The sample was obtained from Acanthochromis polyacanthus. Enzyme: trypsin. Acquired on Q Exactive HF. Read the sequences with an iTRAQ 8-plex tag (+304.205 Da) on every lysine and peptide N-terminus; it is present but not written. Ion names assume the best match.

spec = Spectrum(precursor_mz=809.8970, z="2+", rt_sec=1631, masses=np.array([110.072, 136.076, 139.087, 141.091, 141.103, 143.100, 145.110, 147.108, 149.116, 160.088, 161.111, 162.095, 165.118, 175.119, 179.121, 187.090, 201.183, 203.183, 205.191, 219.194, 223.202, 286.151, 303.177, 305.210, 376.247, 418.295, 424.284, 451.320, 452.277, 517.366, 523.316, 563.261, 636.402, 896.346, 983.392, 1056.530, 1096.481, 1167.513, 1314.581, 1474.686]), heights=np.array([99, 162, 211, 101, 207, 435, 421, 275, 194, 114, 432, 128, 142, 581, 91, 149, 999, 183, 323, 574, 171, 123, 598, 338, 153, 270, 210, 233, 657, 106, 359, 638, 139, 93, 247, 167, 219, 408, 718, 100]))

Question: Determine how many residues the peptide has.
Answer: The peptide has 11 residues.

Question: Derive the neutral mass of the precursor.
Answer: Subtract 1.00728 from the m/z and multiply the result by 2: 1617.779 Da.

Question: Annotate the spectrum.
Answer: y1+ +R at 175.119, y2+ +Q at 303.177, y4+ +ME at 563.261, y8+ at 983.392, y9+ +L at 1096.481, y10+ +A at 1167.513, b1+ +F at 452.277, b2+ +A at 523.316, b3+ +L at 636.402, b7+ at 1056.530, y2-NH3+ at 286.151, a1+ at 424.284, tag ion at 305.210

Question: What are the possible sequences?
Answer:
  FALSSMDMEQR, probability 0.99

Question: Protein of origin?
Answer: glutaminase (A0A3Q1G3G0), residues 541 to 551 (shared; other genes: 1).

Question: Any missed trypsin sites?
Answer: Count: 0.

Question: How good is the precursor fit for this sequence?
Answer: The computed m/z is 809.8972; the error is therefore -0.2 ppm.

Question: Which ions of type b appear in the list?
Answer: b1, b2, b3 and b7.